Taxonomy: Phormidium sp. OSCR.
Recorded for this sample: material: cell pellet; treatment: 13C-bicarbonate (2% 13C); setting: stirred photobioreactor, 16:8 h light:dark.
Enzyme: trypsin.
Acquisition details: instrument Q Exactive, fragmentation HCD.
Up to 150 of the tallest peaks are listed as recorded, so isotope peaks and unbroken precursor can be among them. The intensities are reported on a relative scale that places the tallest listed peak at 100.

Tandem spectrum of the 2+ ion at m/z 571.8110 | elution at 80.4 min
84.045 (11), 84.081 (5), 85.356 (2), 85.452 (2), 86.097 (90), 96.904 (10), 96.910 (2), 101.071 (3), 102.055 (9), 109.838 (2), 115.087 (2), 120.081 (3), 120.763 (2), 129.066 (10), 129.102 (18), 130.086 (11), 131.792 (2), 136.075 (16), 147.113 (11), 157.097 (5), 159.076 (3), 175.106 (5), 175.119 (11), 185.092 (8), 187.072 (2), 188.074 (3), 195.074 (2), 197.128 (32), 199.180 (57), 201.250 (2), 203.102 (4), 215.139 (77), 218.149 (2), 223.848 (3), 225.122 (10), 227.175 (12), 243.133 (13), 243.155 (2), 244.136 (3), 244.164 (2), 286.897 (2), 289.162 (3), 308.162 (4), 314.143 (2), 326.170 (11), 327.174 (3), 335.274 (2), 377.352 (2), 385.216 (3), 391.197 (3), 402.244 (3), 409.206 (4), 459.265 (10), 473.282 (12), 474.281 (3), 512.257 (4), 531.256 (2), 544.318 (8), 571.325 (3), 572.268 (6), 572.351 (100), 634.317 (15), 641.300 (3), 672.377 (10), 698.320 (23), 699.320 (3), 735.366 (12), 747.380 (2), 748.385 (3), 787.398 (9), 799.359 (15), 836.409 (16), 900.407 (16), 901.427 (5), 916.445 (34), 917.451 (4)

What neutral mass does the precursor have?
1141.607 Da, which is the difference m/z − 1.00728 multiplied by 2.

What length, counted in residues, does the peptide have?
The peptide is 10 residues long.

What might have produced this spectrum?
LIEDQAALNR
Chance of being right: 99%
Competing matches: nothing close

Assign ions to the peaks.
imm(E-H2O)	84.05
imm(L/I)	86.10
imm(Q)	101.07
imm(E)	102.06
y1	175.12
a2	199.18
b2	227.18
y2	289.16
y3-NH3	385.22
y3	402.24
y4	473.28
y5	544.32
y6	672.38
y7	787.40
y8	916.45
y8 isotope	917.45